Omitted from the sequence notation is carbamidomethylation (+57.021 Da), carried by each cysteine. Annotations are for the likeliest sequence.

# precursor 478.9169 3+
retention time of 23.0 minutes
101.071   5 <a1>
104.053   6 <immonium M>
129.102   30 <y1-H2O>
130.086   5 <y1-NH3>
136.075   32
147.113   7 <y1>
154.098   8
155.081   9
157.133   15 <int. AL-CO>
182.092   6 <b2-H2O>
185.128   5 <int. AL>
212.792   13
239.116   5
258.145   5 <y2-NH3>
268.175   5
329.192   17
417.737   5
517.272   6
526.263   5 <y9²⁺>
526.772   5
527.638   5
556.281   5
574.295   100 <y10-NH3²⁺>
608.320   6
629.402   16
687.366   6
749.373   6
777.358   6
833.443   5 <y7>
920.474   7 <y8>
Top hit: QAALMSSSRVEQK
Probability: 90%
Modifications: none
Formula: C58H103N19O21S
Calculated mass: 1433.7297 Da
Precursor error: -0.6 ppm
Explained intensity: 57%
From protein: Cytochrome c oxidase subunit 1 (ctaD1, A0A4Y4B317)
Protein positions: 24-36
Measured neutral mass: 1433.729 Da

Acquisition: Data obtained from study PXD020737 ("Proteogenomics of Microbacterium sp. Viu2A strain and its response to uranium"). The sample was taken from Microbacterium sp. Sample conditions: strain: Viu2A. enzyme=trypsin. Data acquired on Q Exactive HF.